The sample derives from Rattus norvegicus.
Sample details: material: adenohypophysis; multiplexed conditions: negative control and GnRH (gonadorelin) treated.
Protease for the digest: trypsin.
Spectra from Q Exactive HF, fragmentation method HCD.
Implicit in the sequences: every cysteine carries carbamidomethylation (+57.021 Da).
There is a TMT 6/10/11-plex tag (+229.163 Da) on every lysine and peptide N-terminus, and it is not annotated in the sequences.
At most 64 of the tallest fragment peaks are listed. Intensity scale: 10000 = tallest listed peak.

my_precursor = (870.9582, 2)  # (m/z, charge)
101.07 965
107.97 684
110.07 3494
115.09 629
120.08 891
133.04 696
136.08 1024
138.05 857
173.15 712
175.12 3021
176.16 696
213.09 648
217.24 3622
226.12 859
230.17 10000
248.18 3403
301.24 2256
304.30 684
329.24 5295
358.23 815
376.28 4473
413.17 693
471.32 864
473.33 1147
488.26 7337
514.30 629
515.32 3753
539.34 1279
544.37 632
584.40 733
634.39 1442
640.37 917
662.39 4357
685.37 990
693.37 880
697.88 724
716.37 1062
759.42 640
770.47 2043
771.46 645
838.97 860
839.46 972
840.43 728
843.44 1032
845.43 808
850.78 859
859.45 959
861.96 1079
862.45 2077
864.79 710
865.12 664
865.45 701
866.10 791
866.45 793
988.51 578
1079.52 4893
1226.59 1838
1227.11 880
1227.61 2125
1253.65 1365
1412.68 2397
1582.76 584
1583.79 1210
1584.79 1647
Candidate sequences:
* VWFPHELDGQGAR, 99%
Modified residues: only the fixed ones
Molecular formula: C77[13C]4H118N21[15N]O21
Error: +4.1 ppm
Intensity explained: 52%
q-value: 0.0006
Interpreted peaks:
101.07  immonium Q
110.07  immonium H
120.08  immonium F
175.12  y1
230.17  tag ion
301.24  a1
329.24  b1
488.26  y5
515.32  b2
634.39  a3
662.39  b3
716.37  y7
861.96  p-H2O(2+)
1079.52  y10
1226.59  y11
1253.65  b8
1412.68  y12